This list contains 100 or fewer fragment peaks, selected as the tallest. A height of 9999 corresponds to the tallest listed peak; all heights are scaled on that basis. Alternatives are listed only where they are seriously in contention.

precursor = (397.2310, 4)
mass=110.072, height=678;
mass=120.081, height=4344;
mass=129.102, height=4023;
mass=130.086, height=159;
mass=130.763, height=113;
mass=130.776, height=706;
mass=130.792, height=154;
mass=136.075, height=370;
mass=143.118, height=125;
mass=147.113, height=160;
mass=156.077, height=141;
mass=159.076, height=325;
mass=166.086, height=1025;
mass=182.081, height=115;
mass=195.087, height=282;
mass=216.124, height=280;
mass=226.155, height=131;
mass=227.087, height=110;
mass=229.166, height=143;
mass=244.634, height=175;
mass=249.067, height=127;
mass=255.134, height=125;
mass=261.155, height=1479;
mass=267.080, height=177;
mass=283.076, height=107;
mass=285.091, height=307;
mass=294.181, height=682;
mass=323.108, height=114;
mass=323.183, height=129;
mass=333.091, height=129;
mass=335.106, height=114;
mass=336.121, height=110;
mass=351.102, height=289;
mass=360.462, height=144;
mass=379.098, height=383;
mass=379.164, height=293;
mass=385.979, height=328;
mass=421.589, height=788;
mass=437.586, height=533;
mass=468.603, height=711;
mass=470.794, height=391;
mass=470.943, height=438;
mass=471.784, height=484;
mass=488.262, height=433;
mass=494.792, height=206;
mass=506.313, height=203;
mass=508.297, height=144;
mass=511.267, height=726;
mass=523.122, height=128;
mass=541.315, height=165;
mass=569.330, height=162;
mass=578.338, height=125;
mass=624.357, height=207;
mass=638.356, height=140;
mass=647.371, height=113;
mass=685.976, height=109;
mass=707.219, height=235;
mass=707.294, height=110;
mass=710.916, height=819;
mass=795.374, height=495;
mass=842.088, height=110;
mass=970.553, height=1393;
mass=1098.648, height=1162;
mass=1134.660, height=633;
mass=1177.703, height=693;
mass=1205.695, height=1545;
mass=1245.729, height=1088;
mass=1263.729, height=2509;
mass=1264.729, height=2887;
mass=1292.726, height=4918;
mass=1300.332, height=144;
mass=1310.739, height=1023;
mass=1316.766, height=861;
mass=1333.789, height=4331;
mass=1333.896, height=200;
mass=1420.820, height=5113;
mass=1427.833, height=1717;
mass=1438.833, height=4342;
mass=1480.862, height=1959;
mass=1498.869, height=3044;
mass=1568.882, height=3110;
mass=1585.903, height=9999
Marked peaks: 166.086 y1; 294.181 y2; 216.124 y3^2; 488.262 y4; 244.634 y4^2; 1427.833 y13; 1498.869 y14; 159.076 b2; 970.553 b10; 1098.648 b11; 578.338 b12^2; 1292.726 b13; 1420.820 b14; 710.916 b14^2; 1480.862 y14-18; 541.315 b11-17^2; 569.330 b12-18^2; 638.356 b13-17^2; 1264.729 a13; 1585.903 prec; 323.183 int. KGH; 110.072 imm. H; 120.081 imm. F
Best match: SAGRKSRGLGKGHKF
Estimated probability: 99%
Modifications: none | Molecular formula: C68H116N26O18 | Cleavages seen: 7 of 14 | From protein: Large ribosomal subunit protein eL15 (RPL15, P61313) | Residues: 166-180 | Residues whose order the peaks leave open: G3-G10

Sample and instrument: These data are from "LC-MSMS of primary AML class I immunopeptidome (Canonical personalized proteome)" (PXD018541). The sample was prepared from Homo sapiens. Sample conditions: material: leukemic blasts; clinical group: acute myeloid leukemia; extract: MHC class I peptides. The peptides under study were measured in the absence of a protease digestion step. Instrument used: Q Exactive HF.